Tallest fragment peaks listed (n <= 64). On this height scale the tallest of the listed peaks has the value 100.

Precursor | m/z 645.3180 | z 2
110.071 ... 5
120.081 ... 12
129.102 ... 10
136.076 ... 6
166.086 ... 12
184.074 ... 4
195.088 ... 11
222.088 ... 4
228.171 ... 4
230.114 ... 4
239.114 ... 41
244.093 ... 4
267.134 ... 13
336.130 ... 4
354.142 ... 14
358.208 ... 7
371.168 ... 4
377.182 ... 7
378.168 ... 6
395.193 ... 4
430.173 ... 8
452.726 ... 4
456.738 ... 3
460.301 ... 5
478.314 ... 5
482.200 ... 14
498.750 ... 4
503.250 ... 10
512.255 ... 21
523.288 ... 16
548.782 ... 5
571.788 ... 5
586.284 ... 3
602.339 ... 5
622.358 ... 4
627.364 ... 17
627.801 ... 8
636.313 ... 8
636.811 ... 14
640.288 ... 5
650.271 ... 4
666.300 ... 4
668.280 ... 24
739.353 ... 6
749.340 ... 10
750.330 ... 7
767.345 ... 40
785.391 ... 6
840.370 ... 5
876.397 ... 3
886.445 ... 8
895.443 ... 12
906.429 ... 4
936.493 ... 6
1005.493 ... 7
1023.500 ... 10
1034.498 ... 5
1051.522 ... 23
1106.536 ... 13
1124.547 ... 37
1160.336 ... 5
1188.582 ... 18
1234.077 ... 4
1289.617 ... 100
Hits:
* THDQWVKQTF | very strong, 99%
PTMs: none
Chemical formula: C59H84N16O17
Theoretical neutral mass: 1288.6200 Da
Precursor error: +1.1 ppm
Share of listed intensity explained: 65%
Backbone bonds with an ion: 9 of 9
Protein: 1-phosphatidylinositol 4,5-bisphosphate phosphodiesterase eta-1 (PLCH1, Q4KWH8)
Measured neutral mass: 1288.621 Da
Ion assignments:
| m/z | ion |
|---|---|
| 110.071 | imm(H) |
| 120.081 | imm(F) |
| 166.086 | y1 |
| 228.171 | internal VK |
| 230.114 | internal QT |
| 239.114 | b2 |
| 244.093 | internal DQ |
| 267.134 | y2 |
| 336.130 | b3-H2O |
| 354.142 | b3 |
| 358.208 | internal KQT |
| 377.182 | y3-H2O |
| 378.168 | y3-NH3 |
| 395.193 | y3 |
| 430.173 | internal DQW |
| 482.200 | b4 |
| 503.250 | b8-H2O^2 |
| 512.255 | b8^2 |
| 523.288 | y4 |
| 586.284 | y9-NH3^2 |
| 622.358 | y5 |
| 636.313 | parent-H2O^2 |
| 636.811 | parent-NH3^2 |
| 640.288 | a5 |
| 650.271 | b5-H2O |
| 668.280 | b5 |
| 739.353 | a6 |
| 749.340 | b6-H2O |
| 767.345 | b6 |
| 895.443 | b7 |
| 936.493 | y7 |
| 1005.493 | b8-H2O |
| 1023.500 | b8 |
| 1034.498 | y8-NH3 |
| 1051.522 | y8 |
| 1106.536 | b9-H2O |
| 1124.547 | b9 |
| 1188.582 | y9 |

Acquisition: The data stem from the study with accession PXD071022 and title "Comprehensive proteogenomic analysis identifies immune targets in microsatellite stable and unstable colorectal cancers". The sample comes from Homo sapiens. Recorded for this sample: material: primary tumor tissue (colon); clinical group: colorectal adenocarcinoma; extract: HLA class I peptides (W6/32 immunoprecipitation). The analysis was done without digesting the sample with a protease. Data acquired on Orbitrap Ascend.